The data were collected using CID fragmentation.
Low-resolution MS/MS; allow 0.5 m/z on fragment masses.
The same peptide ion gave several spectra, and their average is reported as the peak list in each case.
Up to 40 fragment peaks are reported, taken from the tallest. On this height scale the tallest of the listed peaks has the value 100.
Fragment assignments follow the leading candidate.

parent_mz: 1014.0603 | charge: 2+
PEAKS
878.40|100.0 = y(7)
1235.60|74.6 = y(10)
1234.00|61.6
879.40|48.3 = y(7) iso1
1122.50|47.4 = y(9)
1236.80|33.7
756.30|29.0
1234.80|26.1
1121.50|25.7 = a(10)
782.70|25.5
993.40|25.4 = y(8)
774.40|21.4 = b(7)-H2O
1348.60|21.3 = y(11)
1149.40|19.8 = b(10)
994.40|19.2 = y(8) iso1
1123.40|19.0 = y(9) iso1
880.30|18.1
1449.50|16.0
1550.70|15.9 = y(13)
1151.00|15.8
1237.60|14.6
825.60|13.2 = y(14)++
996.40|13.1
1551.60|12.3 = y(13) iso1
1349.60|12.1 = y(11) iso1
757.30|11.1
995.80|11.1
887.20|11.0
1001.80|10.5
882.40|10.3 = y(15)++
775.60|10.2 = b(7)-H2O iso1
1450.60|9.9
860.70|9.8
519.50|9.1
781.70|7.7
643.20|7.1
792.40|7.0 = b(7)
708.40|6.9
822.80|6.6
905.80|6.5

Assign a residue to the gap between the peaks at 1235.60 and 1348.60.
The peaks are 113.00 apart, matching leucine or isoleucine (L/I) with residue mass 113.08.

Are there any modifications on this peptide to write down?
No reportable modification.

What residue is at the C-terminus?
Lysine, written K.

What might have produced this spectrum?
  TYIVTTILEDPYVMLKK (confident)

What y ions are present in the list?
y7, y8, y9, y10, y11, y13, y14 and y15.

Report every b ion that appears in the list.
b7 and b10.